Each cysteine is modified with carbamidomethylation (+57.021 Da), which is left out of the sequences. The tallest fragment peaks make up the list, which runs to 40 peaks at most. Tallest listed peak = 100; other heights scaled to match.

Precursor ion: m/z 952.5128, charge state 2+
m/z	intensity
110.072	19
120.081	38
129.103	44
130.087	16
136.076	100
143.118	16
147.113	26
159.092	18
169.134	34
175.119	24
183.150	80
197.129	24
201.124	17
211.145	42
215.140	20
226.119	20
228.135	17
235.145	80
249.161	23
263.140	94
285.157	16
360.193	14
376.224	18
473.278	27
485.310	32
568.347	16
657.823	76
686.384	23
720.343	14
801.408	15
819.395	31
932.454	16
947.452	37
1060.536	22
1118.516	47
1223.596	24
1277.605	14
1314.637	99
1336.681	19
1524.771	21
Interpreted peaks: 129.103 is y1-H2O | 130.087 is y1-NH3 | 136.076 is immonium Y | 147.113 is y1 | 226.119 is internal GAP | 228.135 is internal GVA | 285.157 is internal AGGV | 376.224 is internal VLY | 568.347 is b7 | 819.395 is y7 | 947.452 is y9 | 1060.536 is y10 | 1223.596 is y11 | 1336.681 is y12
Peptide: LAGGVAVLYIGAPSEVEMK
Posterior probability: 90%
Chemical formula: C86H142N20O26S
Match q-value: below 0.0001
Order not fixed by the main ion series: L1-V7, G11-A12, P13-M18

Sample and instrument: Sample details: organism: mouse cecal microbiota; treatment: 100% U-13C glucose labelling; medium: deoxygenated M9 medium with 0.3 g/L sodium thioglycolate; setting: anaerobic incubation. The protein sample was treated with trypsin for digestion. Setup: Orbitrap Fusion Lumos, HCD.